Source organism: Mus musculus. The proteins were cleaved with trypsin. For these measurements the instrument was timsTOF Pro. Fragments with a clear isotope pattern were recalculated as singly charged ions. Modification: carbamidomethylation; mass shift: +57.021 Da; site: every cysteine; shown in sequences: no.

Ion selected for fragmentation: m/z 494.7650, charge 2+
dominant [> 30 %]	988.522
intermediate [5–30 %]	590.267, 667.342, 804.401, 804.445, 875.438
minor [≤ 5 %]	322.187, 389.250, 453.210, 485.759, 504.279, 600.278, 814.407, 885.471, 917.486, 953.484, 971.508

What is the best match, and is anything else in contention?
  ALK[+86.0368]HYDR (confidence 0.90)

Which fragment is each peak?
453.210 = y3, 590.267 = y4, 804.401 = y5, 917.486 = y6, 814.407 = b6, 485.759 = precursor-H2O++, 988.522 = precursor

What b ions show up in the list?
b6.

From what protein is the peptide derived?
Stress-induced-phosphoprotein 1 (Stip1, Q60864), residues 244 to 250.

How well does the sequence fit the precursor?
Error +1.7 ppm vs. calculated m/z 494.7642.

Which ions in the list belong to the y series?
y3, y4, y5 and y6.